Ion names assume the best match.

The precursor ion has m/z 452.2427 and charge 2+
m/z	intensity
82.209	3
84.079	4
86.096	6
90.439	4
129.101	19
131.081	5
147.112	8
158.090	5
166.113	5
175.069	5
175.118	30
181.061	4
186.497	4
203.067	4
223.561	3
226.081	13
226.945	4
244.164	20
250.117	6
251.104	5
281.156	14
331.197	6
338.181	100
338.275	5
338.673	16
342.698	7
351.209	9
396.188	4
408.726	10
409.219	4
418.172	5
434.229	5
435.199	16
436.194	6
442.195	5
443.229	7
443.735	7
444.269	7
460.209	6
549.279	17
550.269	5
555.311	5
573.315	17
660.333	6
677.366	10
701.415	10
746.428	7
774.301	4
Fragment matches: y1 = 147.112; y2 = 244.164; y3 = 331.197; y5 = 573.315; y6 = 701.415; y6^2+ = 351.209; y7^2+ = 408.726; b2 = 203.067; b4 = 460.209; b6 = 660.333; y1-H2O = 129.101; y5-H2O = 555.311; y6-NH3^2+ = 342.698; b4-H2O = 442.195; a2 = 175.069; prec-H2O^2+ = 443.229; prec-NH3^2+ = 443.735; Imm-K-NH3 = 84.079; Imm-L/I = 86.096
Leading candidate: SDKEISPK
ID confidence: 99%
Other contenders: none
Monoisotopic mass: 902.4709 Da; Error: -0.1 ppm; Order not shown by the fragments: none

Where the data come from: Experimental condition: organism: Saccharomyces cerevisiae. Proteins were digested with trypsin. Spectra were acquired by HCD fragmentation.